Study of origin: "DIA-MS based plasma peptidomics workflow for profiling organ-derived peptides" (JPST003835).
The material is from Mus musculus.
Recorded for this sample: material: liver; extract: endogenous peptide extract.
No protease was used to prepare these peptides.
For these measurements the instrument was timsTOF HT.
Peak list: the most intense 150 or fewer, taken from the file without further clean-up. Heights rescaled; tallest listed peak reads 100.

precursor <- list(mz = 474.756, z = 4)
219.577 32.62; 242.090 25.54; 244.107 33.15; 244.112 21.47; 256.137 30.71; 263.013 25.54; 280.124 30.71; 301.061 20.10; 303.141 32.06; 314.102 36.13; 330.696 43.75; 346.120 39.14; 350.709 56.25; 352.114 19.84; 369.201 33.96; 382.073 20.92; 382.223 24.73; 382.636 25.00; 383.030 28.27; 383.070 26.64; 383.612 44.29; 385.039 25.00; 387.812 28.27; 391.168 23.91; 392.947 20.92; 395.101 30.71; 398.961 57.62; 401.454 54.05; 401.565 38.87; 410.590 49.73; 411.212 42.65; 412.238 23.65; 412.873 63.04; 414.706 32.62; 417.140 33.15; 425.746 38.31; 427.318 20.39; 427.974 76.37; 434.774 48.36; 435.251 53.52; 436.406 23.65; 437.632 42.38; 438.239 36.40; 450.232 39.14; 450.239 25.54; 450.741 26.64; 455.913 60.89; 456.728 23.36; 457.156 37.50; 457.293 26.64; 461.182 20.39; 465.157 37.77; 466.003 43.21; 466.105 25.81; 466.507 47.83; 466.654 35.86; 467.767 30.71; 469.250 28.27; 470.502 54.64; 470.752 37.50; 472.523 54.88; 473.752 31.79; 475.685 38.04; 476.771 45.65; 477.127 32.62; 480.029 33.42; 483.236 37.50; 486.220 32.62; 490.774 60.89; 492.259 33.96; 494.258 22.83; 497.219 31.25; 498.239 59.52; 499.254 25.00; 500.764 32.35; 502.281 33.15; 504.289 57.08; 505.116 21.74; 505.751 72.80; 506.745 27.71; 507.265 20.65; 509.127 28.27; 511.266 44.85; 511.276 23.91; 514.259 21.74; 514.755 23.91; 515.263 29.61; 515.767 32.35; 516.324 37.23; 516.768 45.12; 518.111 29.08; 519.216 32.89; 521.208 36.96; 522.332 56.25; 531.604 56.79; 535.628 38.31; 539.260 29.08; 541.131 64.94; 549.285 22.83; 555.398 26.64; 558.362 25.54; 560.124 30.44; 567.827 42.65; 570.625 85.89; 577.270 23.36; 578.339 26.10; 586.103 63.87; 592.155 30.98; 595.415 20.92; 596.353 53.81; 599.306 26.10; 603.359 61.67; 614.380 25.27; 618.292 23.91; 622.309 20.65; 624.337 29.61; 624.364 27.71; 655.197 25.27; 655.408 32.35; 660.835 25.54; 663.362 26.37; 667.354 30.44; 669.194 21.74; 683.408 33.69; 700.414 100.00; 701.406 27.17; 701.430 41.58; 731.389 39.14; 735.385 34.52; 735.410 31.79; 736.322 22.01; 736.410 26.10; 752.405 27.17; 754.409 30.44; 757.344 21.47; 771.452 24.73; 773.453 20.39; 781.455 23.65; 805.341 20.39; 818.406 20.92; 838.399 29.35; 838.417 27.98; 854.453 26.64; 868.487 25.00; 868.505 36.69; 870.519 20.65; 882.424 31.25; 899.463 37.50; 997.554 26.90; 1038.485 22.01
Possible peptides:
1) EKRDLQEEPAPVRKNS (high, 90%)
PTMs: none | Calculated mass: 1894.9861 Da | Matched intensity: 15% | Bonds covered: 6 of 15 | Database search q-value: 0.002 | Source protein: Leucine-rich PPR motif-containing protein, mitochondrial (Lrpprc, Q6PB66) | Residues: 64-79 | Observed mass: 1894.995 Da
Peak identities: 700.414 -> y6, 505.751 -> b8-H2O++, 603.359 -> y5, 504.289 -> y4, 350.709 -> y6++, 470.502 -> p-NH3++++, 511.266 -> b4-H2O, 450.232 -> b7++, 425.746 -> y8-H2O++, 470.752 -> p-NH3++++ isotope, 899.463 -> b7, 868.505 -> y8, 882.424 -> b7-NH3, 256.137 -> b4-H2O++, 752.405 -> b6-H2O, 997.554 -> y9, 771.452 -> y7, 514.755 -> b8++